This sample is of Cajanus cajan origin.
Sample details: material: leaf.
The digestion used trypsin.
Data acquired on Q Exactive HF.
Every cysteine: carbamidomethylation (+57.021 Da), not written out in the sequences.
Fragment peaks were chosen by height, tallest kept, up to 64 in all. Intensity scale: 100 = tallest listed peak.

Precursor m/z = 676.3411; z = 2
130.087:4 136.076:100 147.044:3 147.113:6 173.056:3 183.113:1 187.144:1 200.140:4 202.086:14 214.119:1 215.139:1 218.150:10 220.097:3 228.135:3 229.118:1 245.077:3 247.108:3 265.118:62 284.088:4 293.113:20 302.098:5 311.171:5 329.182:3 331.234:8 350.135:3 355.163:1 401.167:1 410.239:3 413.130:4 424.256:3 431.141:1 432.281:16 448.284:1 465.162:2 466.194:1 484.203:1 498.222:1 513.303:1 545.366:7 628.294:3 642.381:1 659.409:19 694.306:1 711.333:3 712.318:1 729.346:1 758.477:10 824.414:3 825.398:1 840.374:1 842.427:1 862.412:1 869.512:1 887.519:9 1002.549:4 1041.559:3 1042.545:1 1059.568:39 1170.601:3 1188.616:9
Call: YEGDEVNLTLAK
P(correct): 0.99
Modifications: none
Formula: C59H94N14O22
Matched intensity: 86%
Bond coverage: 11 of 11
Protein match: Annexin (KK1_005152, A0A151TZU4)
Protein positions: 158-169
Precursor neutral mass: 1350.668 Da
Residues whose order the peaks leave open: none
Ion assignments:
  136.076 Imm-Y
  265.118 a2
  1059.568 y10
  293.113 b2
  659.409 y6
  432.281 y4
  758.477 y7
  218.150 y2
  887.519 y8
  1188.616 y11
  331.234 y3
  545.366 y5
  147.113 y1
  311.171 int NLT-18
  302.098 int EGD
  1002.549 y9
  130.087 y1-17
  284.088 int EGD-18
  200.140 y2-18
  1041.559 y10-18
  245.077 int DE
  1170.601 y11-18
  350.135 b3
  228.135 int NL
  173.056 int GD
  329.182 int NLT
  465.162 b4
  869.512 y8-18
  229.118 int EV
  401.167 int GDEV
  431.141 int EGDE
  1042.545 y10-17
  187.144 int LT-28
  214.119 int VN
  215.139 int LT
  642.381 y6-17